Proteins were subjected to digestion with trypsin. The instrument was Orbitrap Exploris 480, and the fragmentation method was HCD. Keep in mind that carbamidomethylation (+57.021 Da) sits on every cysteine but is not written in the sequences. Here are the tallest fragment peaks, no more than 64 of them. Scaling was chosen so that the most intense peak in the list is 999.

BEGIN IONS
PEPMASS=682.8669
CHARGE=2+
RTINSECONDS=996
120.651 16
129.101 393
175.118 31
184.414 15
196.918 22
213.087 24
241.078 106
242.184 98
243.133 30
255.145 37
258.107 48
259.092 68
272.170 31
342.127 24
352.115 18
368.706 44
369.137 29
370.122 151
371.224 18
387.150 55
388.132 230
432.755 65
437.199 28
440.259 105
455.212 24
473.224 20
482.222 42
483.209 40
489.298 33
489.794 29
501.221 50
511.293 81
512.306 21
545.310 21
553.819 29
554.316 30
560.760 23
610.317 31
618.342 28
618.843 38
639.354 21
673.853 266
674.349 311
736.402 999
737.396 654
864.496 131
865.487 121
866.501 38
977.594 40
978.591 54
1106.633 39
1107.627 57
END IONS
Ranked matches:
1. QEELKPQAPAPR with an M+1 precursor | 0.90
Modifications: none
Calculated mass: 1362.7256 Da
Share of listed intensity explained: 65%
Bonds covered: 10 of 11
Precursor neutral mass: 1363.719 Da (M+1 peak)
Stretches of unproven order: P9-A10
Fragment ions: 175.118 -> y1; 241.078 -> b2-NH3; 242.184 -> int. LK; 243.133 -> int. EL; 255.145 -> y2-NH3; 258.107 -> b2; 259.092 -> int. EE; 272.170 -> y2; 368.706 -> y7^2; 369.137 -> b3-H2O; 370.122 -> b3-NH3; 371.224 -> int. ELK; 387.150 -> b3; 432.755 -> y8^2; 440.259 -> y4; 482.222 -> b4-H2O; 483.209 -> b4-NH3; 489.298 -> y9^2; 511.293 -> y5; 545.310 -> y10-NH3^2; 553.819 -> y10^2; 554.316 -> y10^2 isotope; 610.317 -> b5-H2O; 618.342 -> y11^2; 618.843 -> y11^2 isotope; 639.354 -> y6; 673.853 -> p-NH3^2; 674.349 -> p-NH3^2 isotope; 736.402 -> y7; 864.496 -> y8; 977.594 -> y9; 978.591 -> y9 isotope; 1106.633 -> y10; 1107.627 -> y10 isotope